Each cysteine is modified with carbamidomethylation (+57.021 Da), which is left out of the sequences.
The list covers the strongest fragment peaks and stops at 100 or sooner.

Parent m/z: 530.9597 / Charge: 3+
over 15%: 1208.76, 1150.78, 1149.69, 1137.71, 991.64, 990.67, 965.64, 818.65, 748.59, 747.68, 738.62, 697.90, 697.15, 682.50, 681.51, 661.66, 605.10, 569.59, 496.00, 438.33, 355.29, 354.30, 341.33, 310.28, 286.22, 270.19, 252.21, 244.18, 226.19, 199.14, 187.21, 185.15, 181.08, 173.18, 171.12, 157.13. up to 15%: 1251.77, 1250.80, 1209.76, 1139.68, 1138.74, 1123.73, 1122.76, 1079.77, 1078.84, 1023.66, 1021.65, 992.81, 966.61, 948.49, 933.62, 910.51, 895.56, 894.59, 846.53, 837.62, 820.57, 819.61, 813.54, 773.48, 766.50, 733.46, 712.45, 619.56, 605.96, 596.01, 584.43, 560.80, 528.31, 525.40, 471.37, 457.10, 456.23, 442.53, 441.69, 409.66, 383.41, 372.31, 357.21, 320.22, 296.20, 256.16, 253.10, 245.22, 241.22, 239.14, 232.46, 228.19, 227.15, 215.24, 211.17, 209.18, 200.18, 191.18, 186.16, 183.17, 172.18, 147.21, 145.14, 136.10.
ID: PTALAFGDHPIVQPK, probability 99%
Modifications: none
Chemical formula: C74H115N19O20
Calculated monoisotopic mass: 1589.8566 Da
Backbone bonds with an ion: 14 of 14
Protein: Serine/threonine-protein kinase tousled-like 1 (TLK1, Q9UKI8)
Neutral mass: 1589.857 Da
Termini: one end was not made by the enzyme
Order not shown by the fragments: none
Peak annotations: 147.21 is y1; 244.18 is y2; 372.31 is y3; 471.37 is y4; 584.43 is y5; 681.51 is y6; 341.33 is y6++; 818.65 is y7; 409.66 is y7++; 933.62 is y8; 990.67 is y9; 496.00 is y9++; 1137.71 is y10; 569.59 is y10++; 1208.76 is y11; 605.10 is y11++; 661.66 is y12++; 697.15 is y13++; 747.68 is y14++; 199.14 is b2; 270.19 is b3; 383.41 is b4; 773.48 is b8; 910.51 is b9; 226.19 is y2-H2O; 354.30 is y3-H2O; 596.01 is y11-H2O++; 738.62 is y14-H2O++; 181.08 is b2-H2O; 252.21 is b3-H2O; 171.12 is a2; 355.29 is y3-NH3 or a4; 682.50 is y6 isotope; 819.61 is y7 isotope; 991.64 is y9 isotope; 1138.74 is y10 isotope; 1209.76 is y11 isotope

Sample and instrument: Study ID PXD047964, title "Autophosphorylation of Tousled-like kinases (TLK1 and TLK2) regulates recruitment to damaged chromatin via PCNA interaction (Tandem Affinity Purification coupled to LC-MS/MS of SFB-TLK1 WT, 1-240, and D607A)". Origin (species): Homo sapiens. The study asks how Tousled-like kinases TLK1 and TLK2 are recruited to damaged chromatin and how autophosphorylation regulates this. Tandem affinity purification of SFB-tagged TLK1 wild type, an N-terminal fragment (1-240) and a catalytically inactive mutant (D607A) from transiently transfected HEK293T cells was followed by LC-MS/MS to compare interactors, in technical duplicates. SFB-tagged TLK1 baits purified by streptavidin then S-protein agarose from HEK293T lysates; short in-gel trypsin digestion, C18 desalting; nanoLC on CSH C18 column, Orbitrap Fusion Lumos, data-dependent top-10 HCD. Sample details: strain: HEK293T; material: cells; treatment: tandem affinity purification with SFB-TLK1 bait; extract: streptavidin and S-protein affinity purified complexes. Digestion of the proteins employed trypsin. The instrument in this experiment was Orbitrap Fusion Lumos. Low-resolution MS/MS; allow 0.5 m/z on fragment masses.